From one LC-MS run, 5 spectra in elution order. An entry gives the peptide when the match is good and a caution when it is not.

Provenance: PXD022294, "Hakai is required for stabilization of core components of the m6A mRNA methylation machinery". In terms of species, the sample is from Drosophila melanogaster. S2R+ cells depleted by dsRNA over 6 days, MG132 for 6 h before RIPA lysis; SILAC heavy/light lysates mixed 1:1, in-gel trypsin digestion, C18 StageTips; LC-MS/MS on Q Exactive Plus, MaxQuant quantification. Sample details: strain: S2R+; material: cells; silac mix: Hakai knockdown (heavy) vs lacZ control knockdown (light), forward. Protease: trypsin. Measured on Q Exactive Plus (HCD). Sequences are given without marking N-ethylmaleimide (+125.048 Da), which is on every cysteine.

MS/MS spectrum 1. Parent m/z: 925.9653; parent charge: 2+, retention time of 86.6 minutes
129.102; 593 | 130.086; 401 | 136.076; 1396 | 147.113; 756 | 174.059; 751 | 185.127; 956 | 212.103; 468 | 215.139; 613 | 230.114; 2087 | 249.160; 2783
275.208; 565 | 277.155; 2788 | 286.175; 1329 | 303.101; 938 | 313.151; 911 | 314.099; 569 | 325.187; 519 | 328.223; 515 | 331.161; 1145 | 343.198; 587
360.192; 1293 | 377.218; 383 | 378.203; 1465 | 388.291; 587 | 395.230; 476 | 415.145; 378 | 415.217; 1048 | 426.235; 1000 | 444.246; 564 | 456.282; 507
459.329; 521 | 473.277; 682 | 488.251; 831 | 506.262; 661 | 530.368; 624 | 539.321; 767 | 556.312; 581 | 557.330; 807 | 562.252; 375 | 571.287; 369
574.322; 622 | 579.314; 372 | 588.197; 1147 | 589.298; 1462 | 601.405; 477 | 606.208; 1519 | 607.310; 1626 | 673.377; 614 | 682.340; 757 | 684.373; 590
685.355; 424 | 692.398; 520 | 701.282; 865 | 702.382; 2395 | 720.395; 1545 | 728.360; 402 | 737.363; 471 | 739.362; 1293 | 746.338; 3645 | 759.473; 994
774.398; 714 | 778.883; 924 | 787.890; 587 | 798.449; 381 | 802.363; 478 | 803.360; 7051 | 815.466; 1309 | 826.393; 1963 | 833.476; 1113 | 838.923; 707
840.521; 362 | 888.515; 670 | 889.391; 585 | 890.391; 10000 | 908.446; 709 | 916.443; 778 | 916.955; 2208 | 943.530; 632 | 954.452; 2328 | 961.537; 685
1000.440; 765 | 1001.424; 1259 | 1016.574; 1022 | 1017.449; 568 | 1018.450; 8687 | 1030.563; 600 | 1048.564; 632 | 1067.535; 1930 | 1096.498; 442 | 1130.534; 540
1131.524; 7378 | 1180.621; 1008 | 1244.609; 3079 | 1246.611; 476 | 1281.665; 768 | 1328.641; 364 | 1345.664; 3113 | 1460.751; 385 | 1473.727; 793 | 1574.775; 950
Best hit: YLTQTLLQSGPSM[Oxidation]ETR[Label:13C(6)15N(4)]
Certainty: 99%
Elemental formula: C72[13C]6H129N17[15N]4O28S
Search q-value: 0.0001
Neutral mass: 1849.916 Da
Fragment ions: immonium Y = 136.076 | y1 = 185.127 | internal-TQ-H2O = 212.103 | internal-LT = 215.139 | internal-TQ = 230.114 | a2 = 249.160 | b2 = 277.155 | y2 = 286.175 | internal-TQT-H2O = 313.151 | internal-LTQ-H2O = 325.187 | internal-TLL = 328.223 | internal-TQT = 331.161 | internal-LTQ = 343.198 | b3-H2O = 360.192 | b3 = 378.203 | y3 = 415.217 | internal-LTQT = 444.246 | internal-QTLL = 456.282 | b4-H2O = 488.251 | b4 = 506.262 | y4 = 562.252 | a5 = 579.314 | b5-H2O = 589.298 | b5 = 607.310 | y6-CH4SO = 682.340 | a6 = 692.398 | b6-H2O = 702.382 | b6 = 720.395 | y13-H2O²⁺ = 728.360 | y13²⁺ = 737.363 | y7-CH4SO = 739.362 | y6 = 746.338 | y14-H2O²⁺ = 778.883 | y14²⁺ = 787.890 | y7 = 803.360 | b7-H2O = 815.466 | y8-CH4SO = 826.393 | b7 = 833.476 | y8 = 890.391 | precursor-H2O²⁺ = 916.955 | b8-H2O = 943.530 | y9-CH4SO = 954.452 | b8 = 961.537 | y9-H2O = 1000.440 | y9-NH3 = 1001.424 | y9 = 1018.450 | b9-H2O = 1030.563 | b9 = 1048.564 | y10-CH4SO = 1067.535 | y10 = 1131.524 | y11-CH4SO = 1180.621 | y11 = 1244.609 | y12-CH4SO = 1281.665 | y12-NH3 = 1328.641 | y12 = 1345.664 | y13 = 1473.727 | y14 = 1574.775

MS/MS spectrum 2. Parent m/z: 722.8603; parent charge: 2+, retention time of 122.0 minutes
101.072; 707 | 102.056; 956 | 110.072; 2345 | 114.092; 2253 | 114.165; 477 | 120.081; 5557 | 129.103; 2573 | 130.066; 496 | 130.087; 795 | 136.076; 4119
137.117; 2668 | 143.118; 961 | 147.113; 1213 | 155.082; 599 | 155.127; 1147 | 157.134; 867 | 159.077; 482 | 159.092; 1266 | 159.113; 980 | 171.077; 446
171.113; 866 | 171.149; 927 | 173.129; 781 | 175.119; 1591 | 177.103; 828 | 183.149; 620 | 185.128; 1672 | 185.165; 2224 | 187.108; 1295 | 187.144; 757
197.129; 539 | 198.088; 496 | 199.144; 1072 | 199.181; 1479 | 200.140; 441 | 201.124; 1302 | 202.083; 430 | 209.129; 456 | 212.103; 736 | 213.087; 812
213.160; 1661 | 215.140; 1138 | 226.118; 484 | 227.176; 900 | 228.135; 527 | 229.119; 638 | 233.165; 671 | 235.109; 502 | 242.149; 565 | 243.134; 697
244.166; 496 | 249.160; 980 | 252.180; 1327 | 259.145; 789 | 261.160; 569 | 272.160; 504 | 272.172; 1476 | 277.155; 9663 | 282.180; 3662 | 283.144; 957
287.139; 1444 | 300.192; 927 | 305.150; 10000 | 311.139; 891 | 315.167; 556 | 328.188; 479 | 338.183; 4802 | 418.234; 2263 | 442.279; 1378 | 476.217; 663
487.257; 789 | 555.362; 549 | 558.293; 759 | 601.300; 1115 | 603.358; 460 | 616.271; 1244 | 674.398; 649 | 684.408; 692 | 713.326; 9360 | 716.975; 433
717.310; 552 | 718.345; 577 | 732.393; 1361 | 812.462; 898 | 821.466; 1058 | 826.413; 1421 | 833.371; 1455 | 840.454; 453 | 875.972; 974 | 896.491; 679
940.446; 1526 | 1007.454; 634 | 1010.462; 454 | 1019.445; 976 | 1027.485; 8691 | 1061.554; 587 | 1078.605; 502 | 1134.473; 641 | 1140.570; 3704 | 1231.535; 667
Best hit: [Acetyl]-VYISNIPYDYR
Certainty: 85%
Elemental formula: C68H97N15O20
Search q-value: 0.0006
Neutral mass: 1443.706 Da
Fragment ions: a1 = 114.092 | immonium Y = 136.076 | internal-IS-CO = 173.129 | y1 = 175.119 | internal-NI-CO = 200.140 | internal-IS = 201.124 | internal-SN = 202.083 | internal-NI = 228.135 | a2 = 277.155 | b2-H2O = 287.139 | b2 = 305.150 | internal-ISN = 315.167 | y2 = 338.183 | b3 = 418.234 | b4-H2O = 487.257 | b5-H2O = 601.300 | y4 = 616.271 | y5 = 713.326 | b6 = 732.393 | y6 = 826.413 | y7 = 940.446 | y8-NH3 = 1010.462 | y8 = 1027.485 | y9 = 1140.570

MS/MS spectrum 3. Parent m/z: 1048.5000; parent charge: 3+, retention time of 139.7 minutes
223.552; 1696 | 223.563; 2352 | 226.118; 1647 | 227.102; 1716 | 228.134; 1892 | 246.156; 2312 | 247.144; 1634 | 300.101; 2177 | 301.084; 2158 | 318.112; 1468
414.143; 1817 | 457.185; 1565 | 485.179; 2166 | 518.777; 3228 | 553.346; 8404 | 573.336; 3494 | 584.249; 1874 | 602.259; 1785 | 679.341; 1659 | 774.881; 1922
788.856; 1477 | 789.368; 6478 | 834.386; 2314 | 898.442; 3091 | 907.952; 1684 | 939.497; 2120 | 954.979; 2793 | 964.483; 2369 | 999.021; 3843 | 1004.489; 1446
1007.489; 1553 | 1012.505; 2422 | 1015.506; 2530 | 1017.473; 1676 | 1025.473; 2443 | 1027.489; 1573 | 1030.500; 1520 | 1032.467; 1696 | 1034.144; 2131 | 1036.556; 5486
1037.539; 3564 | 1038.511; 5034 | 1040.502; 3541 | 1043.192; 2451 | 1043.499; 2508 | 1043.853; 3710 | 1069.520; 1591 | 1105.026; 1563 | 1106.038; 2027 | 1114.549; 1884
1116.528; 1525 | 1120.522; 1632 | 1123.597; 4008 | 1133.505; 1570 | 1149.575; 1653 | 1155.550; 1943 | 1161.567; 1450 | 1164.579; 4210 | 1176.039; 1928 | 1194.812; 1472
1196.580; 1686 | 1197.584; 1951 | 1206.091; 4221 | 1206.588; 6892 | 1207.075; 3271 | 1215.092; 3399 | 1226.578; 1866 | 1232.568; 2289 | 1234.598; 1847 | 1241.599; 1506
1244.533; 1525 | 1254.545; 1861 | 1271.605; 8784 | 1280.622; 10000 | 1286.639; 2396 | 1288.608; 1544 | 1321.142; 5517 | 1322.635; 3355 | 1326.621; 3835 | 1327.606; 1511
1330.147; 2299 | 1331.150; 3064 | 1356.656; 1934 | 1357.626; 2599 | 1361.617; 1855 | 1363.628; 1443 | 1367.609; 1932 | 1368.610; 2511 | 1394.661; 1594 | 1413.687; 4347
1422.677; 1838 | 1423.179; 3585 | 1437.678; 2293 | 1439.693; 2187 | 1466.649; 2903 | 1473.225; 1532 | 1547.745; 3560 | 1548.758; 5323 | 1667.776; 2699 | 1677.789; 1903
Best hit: ACGGAVMTTANDIK[Label:13C(6)15N(2)]PNVLGLCEHFEER[Label:13C(6)15N(4)]
Certainty: 90%
Elemental formula: C121[13C]12H209N31[15N]6O44S3
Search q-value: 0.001
Neutral mass: 3142.478 Da
Fragment ions: internal-GAV = 228.134 | b2 = 300.101 | b4 = 414.143 | a5 = 457.185 | b5 = 485.179 | b6 = 584.249 | y14-H2O²⁺ = 898.442 | y15-H2O²⁺ = 954.979 | y16-H2O²⁺ = 1012.505 | y17-H2O²⁺ = 1069.520 | y18-H2O²⁺ = 1105.026 | y19-H2O²⁺ = 1155.550 | y19²⁺ = 1164.579 | y20-H2O²⁺ = 1206.091 | y20-NH3²⁺ = 1206.588 | y20²⁺ = 1215.092 | y9 = 1254.545 | y21-H2O²⁺ = 1271.605 | y21²⁺ = 1280.622 | y22-H2O²⁺ = 1321.142 | y22²⁺ = 1330.147 | y23-H2O²⁺ = 1356.656 | y10 = 1367.609 | y10+i = 1368.610 | y25-H2O²⁺ = 1413.687 | y25²⁺ = 1422.677 | y25²⁺+i = 1423.179 | b16 = 1677.789

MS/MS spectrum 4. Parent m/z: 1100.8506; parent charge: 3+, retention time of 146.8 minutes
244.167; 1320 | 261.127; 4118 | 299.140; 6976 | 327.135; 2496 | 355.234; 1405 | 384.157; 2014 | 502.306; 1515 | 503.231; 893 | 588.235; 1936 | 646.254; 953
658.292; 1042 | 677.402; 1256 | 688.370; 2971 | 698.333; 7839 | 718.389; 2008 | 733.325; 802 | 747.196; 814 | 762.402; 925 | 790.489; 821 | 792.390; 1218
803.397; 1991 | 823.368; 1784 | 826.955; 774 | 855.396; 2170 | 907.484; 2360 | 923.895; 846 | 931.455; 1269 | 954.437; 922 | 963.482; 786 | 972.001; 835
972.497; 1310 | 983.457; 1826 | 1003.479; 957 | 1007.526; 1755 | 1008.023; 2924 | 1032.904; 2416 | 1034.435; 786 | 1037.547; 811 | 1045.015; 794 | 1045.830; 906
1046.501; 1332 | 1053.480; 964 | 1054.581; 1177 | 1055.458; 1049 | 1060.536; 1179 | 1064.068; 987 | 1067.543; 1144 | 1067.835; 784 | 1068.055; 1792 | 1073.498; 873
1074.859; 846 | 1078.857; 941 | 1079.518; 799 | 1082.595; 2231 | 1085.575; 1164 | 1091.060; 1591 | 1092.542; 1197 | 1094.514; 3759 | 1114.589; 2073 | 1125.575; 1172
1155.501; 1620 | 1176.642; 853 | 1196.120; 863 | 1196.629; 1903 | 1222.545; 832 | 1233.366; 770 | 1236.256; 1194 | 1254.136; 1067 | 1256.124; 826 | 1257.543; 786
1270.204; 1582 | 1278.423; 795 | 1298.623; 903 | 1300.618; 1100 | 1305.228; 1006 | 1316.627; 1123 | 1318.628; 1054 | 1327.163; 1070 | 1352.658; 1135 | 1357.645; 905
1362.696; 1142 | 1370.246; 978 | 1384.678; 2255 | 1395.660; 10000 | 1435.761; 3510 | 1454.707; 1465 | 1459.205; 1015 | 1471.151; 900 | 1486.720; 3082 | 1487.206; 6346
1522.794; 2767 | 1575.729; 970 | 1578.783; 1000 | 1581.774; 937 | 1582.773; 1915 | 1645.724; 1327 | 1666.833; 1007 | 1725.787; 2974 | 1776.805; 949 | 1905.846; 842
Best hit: YYGFDM[Oxidation]DYTLAEYKSPQYEQLGFNLVK picked at isotope +2
Certainty: 99%
Elemental formula: C154H216N32O47S
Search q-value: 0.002
Neutral mass: 3299.530 Da (M+2 peak)
Fragment ions: a2 = 299.140 | b2 = 327.135 | b3 = 384.157 | b5 = 646.254 | y6 = 677.402 | y12²⁺ = 718.389 | y7 = 790.489 | y15²⁺ = 907.484 | b15-NH3²⁺ = 923.895 | y16-NH3²⁺ = 963.482 | y16²⁺ = 972.001 | y16²⁺+i = 972.497 | y17²⁺ = 1007.526 | y17²⁺+i = 1008.023 | y26³⁺ = 1045.830 | y18²⁺ = 1064.068 | precursor-CH4SO³⁺ = 1078.857 | precursor-NH3³⁺ = 1094.514 | y19²⁺ = 1114.589 | y20²⁺ = 1196.120 | y20²⁺+i = 1196.629 | y22-NH3²⁺ = 1318.628 | y22²⁺ = 1327.163 | y23²⁺ = 1384.678 | y12 = 1435.761 | y25-CH4SO²⁺ = 1454.707 | y25²⁺ = 1486.720 | y13 = 1522.794

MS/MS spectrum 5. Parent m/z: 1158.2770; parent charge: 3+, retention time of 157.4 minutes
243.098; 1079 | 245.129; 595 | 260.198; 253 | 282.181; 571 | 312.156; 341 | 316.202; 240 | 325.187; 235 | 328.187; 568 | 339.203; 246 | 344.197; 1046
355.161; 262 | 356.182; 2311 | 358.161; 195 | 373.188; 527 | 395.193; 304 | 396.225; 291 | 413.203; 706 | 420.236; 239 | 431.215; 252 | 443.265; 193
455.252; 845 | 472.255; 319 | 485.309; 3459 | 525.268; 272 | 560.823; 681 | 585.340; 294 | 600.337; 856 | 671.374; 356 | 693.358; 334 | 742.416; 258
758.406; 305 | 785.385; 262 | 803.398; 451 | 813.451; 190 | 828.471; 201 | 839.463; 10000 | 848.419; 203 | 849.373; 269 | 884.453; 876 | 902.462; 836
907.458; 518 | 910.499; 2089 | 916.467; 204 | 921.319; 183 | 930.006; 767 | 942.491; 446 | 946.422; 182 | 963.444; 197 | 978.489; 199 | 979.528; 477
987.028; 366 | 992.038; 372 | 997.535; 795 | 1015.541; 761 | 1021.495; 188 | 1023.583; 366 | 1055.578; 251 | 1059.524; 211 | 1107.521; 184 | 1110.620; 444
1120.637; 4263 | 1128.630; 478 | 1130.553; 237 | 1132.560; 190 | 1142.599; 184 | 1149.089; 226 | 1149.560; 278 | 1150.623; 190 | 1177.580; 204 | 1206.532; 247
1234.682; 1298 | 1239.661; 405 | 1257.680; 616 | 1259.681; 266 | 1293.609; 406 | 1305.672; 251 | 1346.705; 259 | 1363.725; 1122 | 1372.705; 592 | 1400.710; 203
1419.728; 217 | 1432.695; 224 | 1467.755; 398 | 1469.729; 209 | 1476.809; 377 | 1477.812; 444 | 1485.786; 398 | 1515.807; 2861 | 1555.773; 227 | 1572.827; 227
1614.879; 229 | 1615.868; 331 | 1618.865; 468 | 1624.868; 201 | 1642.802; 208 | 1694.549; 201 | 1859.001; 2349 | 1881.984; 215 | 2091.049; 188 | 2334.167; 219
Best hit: no confident match
Neutral mass: 3471.809 Da